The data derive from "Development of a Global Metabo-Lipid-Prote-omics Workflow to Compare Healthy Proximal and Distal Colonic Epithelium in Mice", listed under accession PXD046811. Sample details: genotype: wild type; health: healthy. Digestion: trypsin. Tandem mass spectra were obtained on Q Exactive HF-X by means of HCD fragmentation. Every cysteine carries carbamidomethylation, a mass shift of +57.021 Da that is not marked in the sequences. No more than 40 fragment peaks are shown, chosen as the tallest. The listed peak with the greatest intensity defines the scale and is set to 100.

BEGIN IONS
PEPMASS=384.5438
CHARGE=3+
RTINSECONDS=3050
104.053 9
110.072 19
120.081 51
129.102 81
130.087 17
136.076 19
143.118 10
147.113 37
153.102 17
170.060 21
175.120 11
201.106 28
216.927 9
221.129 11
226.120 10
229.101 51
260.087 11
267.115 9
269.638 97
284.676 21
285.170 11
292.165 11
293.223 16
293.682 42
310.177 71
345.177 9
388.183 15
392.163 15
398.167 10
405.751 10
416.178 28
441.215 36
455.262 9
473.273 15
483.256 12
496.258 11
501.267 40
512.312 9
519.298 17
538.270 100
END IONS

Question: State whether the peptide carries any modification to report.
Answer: None to report.

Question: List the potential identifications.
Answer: LKSDGIPMYK - high, 99%

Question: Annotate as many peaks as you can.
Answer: 104.053 (imm(M)) | 129.102 (y1-H2O) | 130.087 (y1-NH3) | 136.076 (imm(Y)) | 147.113 (y1) | 201.106 (int(PM-CO)) | 229.101 (int(PM)) | 260.087 (int(SDG)) | 269.638 (y4++) | 292.165 (y2-H2O) | 310.177 (y2) | 388.183 (int(KSDG)) | 392.163 (int(PMY)) | 441.215 (y3) | 473.273 (a5) | 483.256 (b5-H2O) | 501.267 (b5) | 538.270 (y4)